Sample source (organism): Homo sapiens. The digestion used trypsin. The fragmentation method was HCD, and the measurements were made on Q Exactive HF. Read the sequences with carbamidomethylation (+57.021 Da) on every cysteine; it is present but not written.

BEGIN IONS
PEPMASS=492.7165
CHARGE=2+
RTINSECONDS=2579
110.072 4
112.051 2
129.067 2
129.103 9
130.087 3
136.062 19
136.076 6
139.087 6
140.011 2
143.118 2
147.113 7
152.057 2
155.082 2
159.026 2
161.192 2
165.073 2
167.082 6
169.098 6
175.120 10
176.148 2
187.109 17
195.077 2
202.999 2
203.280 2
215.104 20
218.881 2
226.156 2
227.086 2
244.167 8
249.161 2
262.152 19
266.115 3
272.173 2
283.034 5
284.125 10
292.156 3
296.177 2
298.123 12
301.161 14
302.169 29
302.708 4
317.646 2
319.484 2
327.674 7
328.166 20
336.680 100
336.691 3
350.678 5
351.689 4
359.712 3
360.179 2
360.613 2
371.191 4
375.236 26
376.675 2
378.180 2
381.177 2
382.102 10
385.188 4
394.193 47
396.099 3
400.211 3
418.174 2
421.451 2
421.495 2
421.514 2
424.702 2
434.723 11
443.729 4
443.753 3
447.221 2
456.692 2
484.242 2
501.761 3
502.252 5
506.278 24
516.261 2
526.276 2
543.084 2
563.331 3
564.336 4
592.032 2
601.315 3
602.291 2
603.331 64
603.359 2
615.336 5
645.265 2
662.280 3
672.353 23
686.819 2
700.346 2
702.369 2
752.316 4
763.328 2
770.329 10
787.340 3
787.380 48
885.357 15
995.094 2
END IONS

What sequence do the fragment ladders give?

For precursor m/z 492.7165 and charge 2+: neutral mass 983.418 Da.

y series | from C-terminus | start H2O + H+ (19.018):
y1 175.120: +156.102 = R
y2 262.152: +87.032 = S
y3 375.236: +113.084 = L/I
y4 506.278: +131.042 = M
y5 603.331: +97.053 = P
y6 770.329: +166.998 = S(+79.97)
y7 885.357: +115.028 = D
Beyond the last y ion, up to the whole peptide (MH+): 99.07 = V

b series from the N-terminal end, starting value H+ (1.007):
b2 215.104: +214.097 = a gap that may be D + V (this step gives no order)
b3 382.102: +166.998 = S(+79.97)

Sequence matched: VDS[Phospho]PMLSR (theoretical mass 983.415 Da). These steps cannot tell L from I.

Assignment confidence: 99%
What each peak is:
175.120: y1
187.109: a2
215.104: b2
262.152: y2
283.034: internal DS[Phospho]
284.125: b3-H3PO4
302.169: y5^2
336.680: y6-H3PO4^2
375.236: y3
381.177: b4-H3PO4
382.102: b3
394.193: y7-H3PO4^2
396.099: internal S[Phospho]PM
443.729: prec-H3PO4^2
506.278: y4
603.331: y5
672.353: y6-H3PO4
752.316: y6-H2O
770.329: y6
787.380: y7-H3PO4
885.357: y7